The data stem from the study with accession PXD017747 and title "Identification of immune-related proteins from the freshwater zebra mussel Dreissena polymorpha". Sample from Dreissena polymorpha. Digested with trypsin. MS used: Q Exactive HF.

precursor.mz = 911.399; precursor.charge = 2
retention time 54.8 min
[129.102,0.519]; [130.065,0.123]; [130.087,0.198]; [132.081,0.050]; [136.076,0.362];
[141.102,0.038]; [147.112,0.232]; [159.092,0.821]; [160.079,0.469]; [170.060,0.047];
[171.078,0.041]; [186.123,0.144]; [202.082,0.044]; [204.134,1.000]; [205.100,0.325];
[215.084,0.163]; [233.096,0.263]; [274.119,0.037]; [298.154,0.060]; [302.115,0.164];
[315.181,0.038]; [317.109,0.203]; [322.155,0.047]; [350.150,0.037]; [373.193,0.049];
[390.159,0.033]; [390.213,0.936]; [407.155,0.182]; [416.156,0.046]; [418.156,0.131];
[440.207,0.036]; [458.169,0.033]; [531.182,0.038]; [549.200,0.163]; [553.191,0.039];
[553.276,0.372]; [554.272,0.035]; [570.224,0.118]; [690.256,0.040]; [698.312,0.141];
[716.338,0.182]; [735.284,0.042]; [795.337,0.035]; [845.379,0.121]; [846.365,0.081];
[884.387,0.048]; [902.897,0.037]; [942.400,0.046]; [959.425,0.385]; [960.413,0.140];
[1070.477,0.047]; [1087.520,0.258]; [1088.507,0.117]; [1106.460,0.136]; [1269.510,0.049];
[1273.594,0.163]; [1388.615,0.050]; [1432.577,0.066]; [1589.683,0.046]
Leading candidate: MTSNDWKNEYYWGK (high, 99%)
Modifications: none; Formula: C83H112N20O25S; Calculated monoisotopic mass: 1820.7828 Da; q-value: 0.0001; Protein: Alpha-2-macroglobulin (DPMN_107739, A0A9D4K7I7); Location: 413-426; Protein's organism: Dreissena polymorpha; Neutral mass: 1820.783 Da; Residues whose order the peaks leave open: M1-T2, S3-N4
Annotation: y2 (204.134), y3 (390.213), imm(W) (159.092), y1-H2O (129.102), y7 (959.425), y4 (553.276), imm(Y) (136.076), a2 (205.100), b2 (233.096), y8 (1087.520), y1 (147.112), int(SND) (317.109), y1-NH3 (130.087), y5 (716.338), int(NEY) (407.155), b3-H2O (302.115), b2-H2O (215.084), b5 (549.200), y9 (1273.594), y2-H2O (186.123), b9 (1106.460), int(TSND) (418.156), y6 (845.379), b11 (1432.577), y10 (1388.615), b10 (1269.510), int(YW-CO) (322.155), y8-NH3 (1070.477), y7-NH3 (942.400), y12 (1589.683), b4-H2O (416.156), int(SN) (202.082), b6 (735.284), int(WK) (315.181), b5-H2O (531.182), int(YW) (350.150)